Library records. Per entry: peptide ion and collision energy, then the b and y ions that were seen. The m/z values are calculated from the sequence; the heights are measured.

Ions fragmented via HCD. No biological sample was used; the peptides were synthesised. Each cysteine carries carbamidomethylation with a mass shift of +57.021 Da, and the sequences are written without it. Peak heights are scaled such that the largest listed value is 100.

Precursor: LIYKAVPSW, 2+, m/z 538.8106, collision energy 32
205.097 49 y1
227.175 31 b2
292.129 43 y2
389.182 100 y3
390.239 5 b3
488.250 8 y4
518.334 8 b4
589.371 33 b5
687.382 7 y6
688.439 45 b6
785.492 4 b7
850.446 45 y7
872.524 11 b8
963.530 5 y8

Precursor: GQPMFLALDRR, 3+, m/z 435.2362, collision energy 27
166.114 1 y2++
175.119 4 y1
186.087 12 b2
331.220 9 y2
372.230 2 y6++
445.764 11 y7++
511.284 12 y8++
559.811 100 y9++

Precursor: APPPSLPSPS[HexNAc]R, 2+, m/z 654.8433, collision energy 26
169.097 29 b2
266.150 8 b3
522.272 2 y8++
563.319 9 b6
570.798 100 y9++
619.325 43 y10++
746.368 16 y5
859.452 1 y6
946.484 2 y7
1043.537 17 y8
1140.589 60 y9

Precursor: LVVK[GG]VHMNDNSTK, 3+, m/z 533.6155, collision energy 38
147.113 43 y1
213.160 52 b2
248.160 34 y2
335.193 21 y3
449.235 38 y4
473.706 33 y8++
523.240 15 y9++
564.262 16 y5
644.309 59 y10++
676.343 4 b11++
678.305 46 y6
693.843 59 y11++
743.378 14 y12++
809.346 78 y7
946.405 100 y8
1045.473 63 y9
1287.611 7 y10

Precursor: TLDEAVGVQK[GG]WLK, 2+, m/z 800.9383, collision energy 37
147.113 43 y1
215.139 58 b2
260.197 13 y2
330.166 53 b3
446.276 28 y3
459.209 20 b4
530.246 14 b5
688.414 42 y4
816.473 29 y5
915.541 19 y6
972.562 100 y7
1071.631 42 y8
1142.668 27 y9
1386.738 17 y11

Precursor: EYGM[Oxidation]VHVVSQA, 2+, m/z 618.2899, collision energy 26
218.114 40 y2
293.113 25 b2
305.146 77 y3
350.135 4 b3
404.214 6 y4
416.687 4 b7++
443.726 29 y8++
466.221 10 b8++
497.170 6 b4
509.737 12 b9++
553.769 6 y10++
573.766 12 b10++
596.238 4 b5
640.341 19 y6
733.297 15 b6
739.410 10 y7
832.366 33 b7
886.445 8 y8
931.434 100 b8
943.467 79 y9
1018.466 44 b9
1106.530 2 y10
1146.525 4 b10

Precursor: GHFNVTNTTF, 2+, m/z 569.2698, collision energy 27
166.086 100 y1
195.088 39 b2
267.134 82 y2
328.661 5 b6++
342.156 18 b3
368.182 8 y3
385.683 4 b7++
436.206 29 b8++
456.199 25 b4
555.267 72 b5
583.272 3 y5
656.315 45 b6
770.358 46 b7
871.406 46 b8
972.453 22 b9

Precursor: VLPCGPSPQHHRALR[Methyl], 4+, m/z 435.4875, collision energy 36
189.135 48 y1
213.160 18 b2
333.712 17 y5++
343.534 13 y8+++
373.256 9 y3
402.241 32 y6++
404.895 2 y10+++
466.270 14 y7++
477.246 3 y12+++
514.797 80 y8++
558.313 29 y9++
606.839 49 y10++
635.350 100 y11++
666.416 3 y5
715.365 82 y12++

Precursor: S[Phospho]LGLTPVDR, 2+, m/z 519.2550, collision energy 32
175.119 27 y1
243.637 8 y4++
281.090 19 b2
290.146 3 y2
338.111 22 b3
486.267 97 y4
587.315 93 y5
700.399 100 y6
757.420 82 y7
870.504 7 y8